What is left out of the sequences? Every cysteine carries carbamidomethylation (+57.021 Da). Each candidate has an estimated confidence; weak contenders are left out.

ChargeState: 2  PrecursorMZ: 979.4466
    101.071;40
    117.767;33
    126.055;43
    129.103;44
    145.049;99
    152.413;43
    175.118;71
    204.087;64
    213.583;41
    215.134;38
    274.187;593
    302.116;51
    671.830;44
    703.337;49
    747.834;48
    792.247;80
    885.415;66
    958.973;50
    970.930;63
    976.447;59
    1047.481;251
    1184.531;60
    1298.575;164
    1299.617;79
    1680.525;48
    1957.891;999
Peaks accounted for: y1 +R = 175.118, y2 +V = 274.187, y6 = 703.337, y8 +CI = 976.447, y9 +A = 1047.481, y10 +H = 1184.531, y11 +N = 1298.575, y15(2+) = 885.415, precursor-NH3(2+) = 970.930
Putative peptide: STWDAVNHACIEANDVR
How sure: 99%
Mods: only the fixed ones
Chemical formula: C81H124N26O29S
Share of listed intensity explained: 43%
Cleavages seen: 8 of 16
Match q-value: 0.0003
Protein's organism: Trypanosoma brucei
Residues whose order the peaks leave open: S1-T2, W3-V6, C10-I11, E12-D15

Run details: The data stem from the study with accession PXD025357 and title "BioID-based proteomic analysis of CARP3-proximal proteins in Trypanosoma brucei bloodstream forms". The analysed material came from Trypanosoma brucei. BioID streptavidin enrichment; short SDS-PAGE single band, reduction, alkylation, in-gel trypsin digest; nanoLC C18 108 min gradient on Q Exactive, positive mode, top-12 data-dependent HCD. Experimental condition: material: cells; time: bloodstream form. Proteolysis: trypsin. The spectra were recorded on Q Exactive. Where isotope peaks gave a fragment's charge, it was converted to its singly charged m/z.